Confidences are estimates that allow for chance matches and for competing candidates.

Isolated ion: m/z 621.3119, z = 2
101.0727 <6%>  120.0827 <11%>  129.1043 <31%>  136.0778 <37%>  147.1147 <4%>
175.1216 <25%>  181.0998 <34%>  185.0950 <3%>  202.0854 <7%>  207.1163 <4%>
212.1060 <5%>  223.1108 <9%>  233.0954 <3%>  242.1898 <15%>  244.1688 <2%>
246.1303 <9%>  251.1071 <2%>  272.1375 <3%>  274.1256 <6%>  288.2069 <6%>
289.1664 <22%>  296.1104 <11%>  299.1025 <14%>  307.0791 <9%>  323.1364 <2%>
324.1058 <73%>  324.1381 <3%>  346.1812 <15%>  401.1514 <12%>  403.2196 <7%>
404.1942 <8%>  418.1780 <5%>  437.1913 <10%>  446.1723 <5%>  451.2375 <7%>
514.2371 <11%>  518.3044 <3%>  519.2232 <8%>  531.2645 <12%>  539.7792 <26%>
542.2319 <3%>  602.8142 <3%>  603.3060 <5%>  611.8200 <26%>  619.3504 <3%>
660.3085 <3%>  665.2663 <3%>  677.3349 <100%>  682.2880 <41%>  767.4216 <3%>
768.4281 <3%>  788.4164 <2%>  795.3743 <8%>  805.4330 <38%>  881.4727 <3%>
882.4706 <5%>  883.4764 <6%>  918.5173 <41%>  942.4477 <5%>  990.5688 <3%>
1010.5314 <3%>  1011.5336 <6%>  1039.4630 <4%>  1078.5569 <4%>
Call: YC[+57.0215]IKPEFER 99%
Modifications: carbamidomethylation on C2
Elemental formula: C56H84N14O16S
Labelled peaks:
101.0727 <6%>[unknown]  120.0827 <11%>[immonium F]  129.1043 <31%>[unknown]  136.0778 <37%>[immonium Y]  147.1147 <4%>[unknown]
175.1216 <25%>[y1]  181.0998 <34%>[unknown]  185.0950 <3%>[unknown]  202.0854 <7%>[unknown]  207.1163 <4%>[unknown]
212.1060 <5%>[unknown]  223.1108 <9%>[unknown]  233.0954 <3%>[unknown]  242.1898 <15%>[int(IK)]  244.1688 <2%>[unknown]
246.1303 <9%>[int(C[+57.0215]I-CO)]  251.1071 <2%>[unknown]  272.1375 <3%>[unknown]  274.1256 <6%>[int(C[+57.0215]I)]  288.2069 <6%>[unknown]
289.1664 <22%>[unknown]  296.1104 <11%>[a2]  299.1025 <14%>[unknown]  307.0791 <9%>[unknown]  323.1364 <2%>[unknown]
324.1058 <73%>[b2]  324.1381 <3%>[unknown]  346.1812 <15%>[unknown]  401.1514 <12%>[unknown]  403.2196 <7%>[y6++]
404.1942 <8%>[unknown]  418.1780 <5%>[unknown]  437.1913 <10%>[b3]  446.1723 <5%>[unknown]  451.2375 <7%>[y3]
514.2371 <11%>[unknown]  518.3044 <3%>[unknown]  519.2232 <8%>[unknown]  531.2645 <12%>[y8-NH3++]  539.7792 <26%>[y8++]
542.2319 <3%>[unknown]  602.8142 <3%>[unknown]  603.3060 <5%>[unknown]  611.8200 <26%>[unknown]  619.3504 <3%>[unknown]
660.3085 <3%>[y5-NH3]  665.2663 <3%>[unknown]  677.3349 <100%>[y5]  682.2880 <41%>[unknown]  767.4216 <3%>[unknown]
768.4281 <3%>[unknown]  788.4164 <2%>[unknown]  795.3743 <8%>[unknown]  805.4330 <38%>[y6]  881.4727 <3%>[unknown]
882.4706 <5%>[unknown]  883.4764 <6%>[unknown]  918.5173 <41%>[y7]  942.4477 <5%>[unknown]  990.5688 <3%>[unknown]
1010.5314 <3%>[unknown]  1011.5336 <6%>[unknown]  1039.4630 <4%>[unknown]  1078.5569 <4%>[y8]

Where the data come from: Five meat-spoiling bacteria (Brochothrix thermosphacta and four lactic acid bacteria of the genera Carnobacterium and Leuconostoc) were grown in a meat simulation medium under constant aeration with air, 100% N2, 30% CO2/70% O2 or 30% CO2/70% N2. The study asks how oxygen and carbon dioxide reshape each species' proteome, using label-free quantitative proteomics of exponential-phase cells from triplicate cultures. The proteins underwent trypsin digestion. Instrument: Q Exactive HF-X; fragmentation: HCD.